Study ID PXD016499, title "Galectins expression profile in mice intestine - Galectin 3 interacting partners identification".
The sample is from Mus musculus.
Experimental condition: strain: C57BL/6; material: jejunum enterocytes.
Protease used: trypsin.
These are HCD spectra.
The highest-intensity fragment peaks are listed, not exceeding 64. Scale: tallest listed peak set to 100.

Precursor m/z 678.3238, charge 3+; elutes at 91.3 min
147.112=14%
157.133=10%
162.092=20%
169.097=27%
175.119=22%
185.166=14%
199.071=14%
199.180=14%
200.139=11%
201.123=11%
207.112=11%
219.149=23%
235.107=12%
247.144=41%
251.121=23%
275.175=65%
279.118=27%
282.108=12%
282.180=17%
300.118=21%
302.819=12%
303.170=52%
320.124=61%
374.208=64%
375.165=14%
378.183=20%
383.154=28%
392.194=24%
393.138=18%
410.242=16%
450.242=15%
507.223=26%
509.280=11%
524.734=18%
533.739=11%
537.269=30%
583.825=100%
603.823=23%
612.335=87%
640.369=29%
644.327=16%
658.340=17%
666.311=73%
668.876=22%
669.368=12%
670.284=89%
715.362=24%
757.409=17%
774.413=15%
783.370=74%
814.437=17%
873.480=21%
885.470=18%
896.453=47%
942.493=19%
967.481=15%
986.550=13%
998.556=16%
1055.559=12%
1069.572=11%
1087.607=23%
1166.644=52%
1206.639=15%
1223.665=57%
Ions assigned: 147.112: y1, 392.194: y3, 507.223: y4, 670.284: y5, 783.370: y6, 896.453: y7, 967.481: y8, 303.170: b2, 374.208: b3, 537.269: b4, 666.311: b5, 375.165: y3-NH3, 275.175: a2, 282.108: internal PSD-H2O, 300.118: internal PSD, 393.138: internal YDN
Peptide: [Delta:H(2)C(2)]-LYAYEPSDTALLYDNMK
Confidence: 0.90
Explained intensity: 36% | Bond coverage: 11 of 16 | Protein: Anterior gradient protein 2 homolog (Agr2, O88312) | Position in protein: 149-165 | Protein's organism: Mus musculus | Precursor neutral mass: 2031.950 Da